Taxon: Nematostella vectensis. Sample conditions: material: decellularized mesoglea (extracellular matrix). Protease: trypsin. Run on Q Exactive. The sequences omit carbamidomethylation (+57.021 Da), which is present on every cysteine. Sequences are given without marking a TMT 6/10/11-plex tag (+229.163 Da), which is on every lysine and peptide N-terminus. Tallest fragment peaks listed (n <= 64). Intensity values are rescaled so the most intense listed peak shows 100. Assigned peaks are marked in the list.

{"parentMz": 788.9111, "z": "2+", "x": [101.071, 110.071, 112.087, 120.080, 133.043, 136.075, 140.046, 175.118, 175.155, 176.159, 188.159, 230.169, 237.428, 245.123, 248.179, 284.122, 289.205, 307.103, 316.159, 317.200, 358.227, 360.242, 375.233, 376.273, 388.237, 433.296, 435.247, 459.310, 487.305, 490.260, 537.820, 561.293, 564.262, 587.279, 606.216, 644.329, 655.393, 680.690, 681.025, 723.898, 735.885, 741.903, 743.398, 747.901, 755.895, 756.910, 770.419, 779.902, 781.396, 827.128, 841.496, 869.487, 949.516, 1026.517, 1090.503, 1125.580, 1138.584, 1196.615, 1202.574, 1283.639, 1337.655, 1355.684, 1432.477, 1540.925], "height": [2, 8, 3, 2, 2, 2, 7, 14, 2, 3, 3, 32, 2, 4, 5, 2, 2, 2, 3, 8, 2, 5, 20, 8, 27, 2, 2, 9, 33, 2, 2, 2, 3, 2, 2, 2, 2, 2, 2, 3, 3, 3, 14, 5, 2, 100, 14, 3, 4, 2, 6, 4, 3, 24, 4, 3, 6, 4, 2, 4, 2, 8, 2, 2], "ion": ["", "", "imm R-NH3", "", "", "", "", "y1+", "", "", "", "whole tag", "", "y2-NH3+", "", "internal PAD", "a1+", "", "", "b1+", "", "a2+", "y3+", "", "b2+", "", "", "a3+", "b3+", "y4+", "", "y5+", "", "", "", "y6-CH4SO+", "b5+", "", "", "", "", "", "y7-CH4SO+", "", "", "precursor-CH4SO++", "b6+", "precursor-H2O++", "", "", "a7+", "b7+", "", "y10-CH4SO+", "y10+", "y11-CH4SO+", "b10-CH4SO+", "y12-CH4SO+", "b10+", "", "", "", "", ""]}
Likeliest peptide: SAVPADVM(ox)ADLSR
Conf.: high
Mods: oxidation on M8
Chemical formula: C63[13C]4H114N17[15N]O23S
Monoisotopic mass: 1575.8129 Da
Mass error: -3.4 ppm
Backbone bonds with an ion: 10 of 12
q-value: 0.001
From protein: FAS1 domain-containing protein (NEMVEDRAFT_v1g238669, A7RJ38)
Termini: one end was not made by the enzyme
Residues the ladder does not order: P4-A5, L11-S12